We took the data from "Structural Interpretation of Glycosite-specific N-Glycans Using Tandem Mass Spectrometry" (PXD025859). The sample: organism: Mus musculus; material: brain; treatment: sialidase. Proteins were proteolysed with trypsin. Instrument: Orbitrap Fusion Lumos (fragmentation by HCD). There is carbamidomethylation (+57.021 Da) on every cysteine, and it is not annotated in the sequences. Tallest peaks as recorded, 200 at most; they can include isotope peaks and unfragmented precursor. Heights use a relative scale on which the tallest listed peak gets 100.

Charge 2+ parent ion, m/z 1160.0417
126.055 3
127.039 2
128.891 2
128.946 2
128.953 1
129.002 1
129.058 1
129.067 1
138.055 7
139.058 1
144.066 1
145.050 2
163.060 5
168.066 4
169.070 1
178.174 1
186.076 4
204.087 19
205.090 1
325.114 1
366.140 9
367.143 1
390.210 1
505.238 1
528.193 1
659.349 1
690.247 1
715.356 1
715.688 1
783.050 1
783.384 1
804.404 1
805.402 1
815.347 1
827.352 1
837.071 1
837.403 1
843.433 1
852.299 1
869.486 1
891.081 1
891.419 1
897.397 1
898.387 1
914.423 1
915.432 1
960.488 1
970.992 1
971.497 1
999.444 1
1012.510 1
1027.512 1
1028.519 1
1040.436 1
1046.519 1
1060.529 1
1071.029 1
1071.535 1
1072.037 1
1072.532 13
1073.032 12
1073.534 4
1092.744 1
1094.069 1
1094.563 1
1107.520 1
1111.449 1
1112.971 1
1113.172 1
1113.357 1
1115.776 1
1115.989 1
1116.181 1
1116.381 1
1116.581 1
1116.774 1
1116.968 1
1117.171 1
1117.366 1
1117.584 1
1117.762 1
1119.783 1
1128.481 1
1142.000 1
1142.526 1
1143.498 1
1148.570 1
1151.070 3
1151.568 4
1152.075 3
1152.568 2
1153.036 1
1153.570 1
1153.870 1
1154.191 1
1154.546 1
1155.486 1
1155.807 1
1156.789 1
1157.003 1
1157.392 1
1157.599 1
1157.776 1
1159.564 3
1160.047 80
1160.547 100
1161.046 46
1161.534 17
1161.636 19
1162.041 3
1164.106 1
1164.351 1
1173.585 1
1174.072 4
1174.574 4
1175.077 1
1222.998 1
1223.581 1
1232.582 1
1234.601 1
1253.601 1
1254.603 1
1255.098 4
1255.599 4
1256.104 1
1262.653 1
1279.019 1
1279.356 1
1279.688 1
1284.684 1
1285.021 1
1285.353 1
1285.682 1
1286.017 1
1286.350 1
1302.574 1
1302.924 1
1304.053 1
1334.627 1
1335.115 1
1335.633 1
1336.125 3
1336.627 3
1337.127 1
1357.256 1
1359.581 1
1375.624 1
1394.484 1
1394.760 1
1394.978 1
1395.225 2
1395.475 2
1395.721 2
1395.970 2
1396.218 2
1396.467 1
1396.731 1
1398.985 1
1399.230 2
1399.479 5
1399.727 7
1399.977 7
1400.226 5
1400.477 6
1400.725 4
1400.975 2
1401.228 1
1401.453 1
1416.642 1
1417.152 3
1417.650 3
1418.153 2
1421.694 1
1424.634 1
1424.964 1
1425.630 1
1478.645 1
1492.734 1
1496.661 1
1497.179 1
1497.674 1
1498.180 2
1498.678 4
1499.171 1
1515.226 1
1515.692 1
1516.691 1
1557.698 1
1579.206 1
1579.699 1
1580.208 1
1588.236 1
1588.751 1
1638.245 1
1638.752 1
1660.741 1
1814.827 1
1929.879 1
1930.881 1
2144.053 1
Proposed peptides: not identified